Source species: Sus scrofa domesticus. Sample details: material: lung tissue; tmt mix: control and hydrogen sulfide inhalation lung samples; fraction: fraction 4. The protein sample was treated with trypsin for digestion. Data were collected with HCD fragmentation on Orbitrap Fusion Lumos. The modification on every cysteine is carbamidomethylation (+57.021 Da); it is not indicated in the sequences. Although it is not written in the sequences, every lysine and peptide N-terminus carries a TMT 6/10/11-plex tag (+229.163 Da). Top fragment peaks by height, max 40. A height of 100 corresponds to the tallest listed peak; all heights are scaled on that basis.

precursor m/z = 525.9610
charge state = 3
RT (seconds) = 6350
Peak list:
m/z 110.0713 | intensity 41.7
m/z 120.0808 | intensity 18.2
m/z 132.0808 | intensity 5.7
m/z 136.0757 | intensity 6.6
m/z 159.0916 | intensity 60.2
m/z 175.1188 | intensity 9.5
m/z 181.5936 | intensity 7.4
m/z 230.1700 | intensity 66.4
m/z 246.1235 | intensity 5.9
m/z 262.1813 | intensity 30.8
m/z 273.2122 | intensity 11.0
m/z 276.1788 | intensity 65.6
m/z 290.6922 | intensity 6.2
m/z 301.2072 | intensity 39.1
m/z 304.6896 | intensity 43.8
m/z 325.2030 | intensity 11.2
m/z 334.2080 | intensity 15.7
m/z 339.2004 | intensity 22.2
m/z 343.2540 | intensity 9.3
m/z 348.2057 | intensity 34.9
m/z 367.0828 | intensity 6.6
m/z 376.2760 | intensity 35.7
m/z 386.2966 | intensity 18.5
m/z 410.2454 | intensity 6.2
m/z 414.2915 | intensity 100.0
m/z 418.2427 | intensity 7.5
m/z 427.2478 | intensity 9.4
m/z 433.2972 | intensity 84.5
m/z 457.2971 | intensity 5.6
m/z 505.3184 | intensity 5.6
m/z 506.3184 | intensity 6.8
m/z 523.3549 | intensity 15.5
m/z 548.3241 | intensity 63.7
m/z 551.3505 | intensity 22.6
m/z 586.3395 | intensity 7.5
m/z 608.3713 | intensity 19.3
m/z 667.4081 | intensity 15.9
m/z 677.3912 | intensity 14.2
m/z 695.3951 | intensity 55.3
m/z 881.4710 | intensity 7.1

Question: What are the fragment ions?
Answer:
ion	m/z
imm. H	110.0713
imm. F	120.0808
imm. W	159.0916
intact tag	230.1700
a1+	273.2122
b3++	276.1788
b1+	301.2072
b4++	304.6896
b5-H2O++	339.2004
b5++	348.2057
y1+	376.2760
a2+	386.2966
b2+	414.2915
y2+	433.2972
a3+	523.3549
y3+	548.3241
b3+	551.3505
b4+	608.3713
b5-H2O+	677.3912

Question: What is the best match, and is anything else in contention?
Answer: ALHGSWFDGK (99%)

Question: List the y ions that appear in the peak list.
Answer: y1, y2 and y3.

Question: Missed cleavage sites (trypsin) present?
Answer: The peptide contains none.

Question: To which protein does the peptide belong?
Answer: Inner nuclear membrane protein Man1 (LEMD3, A0A0K1SB73), residues 850 to 859.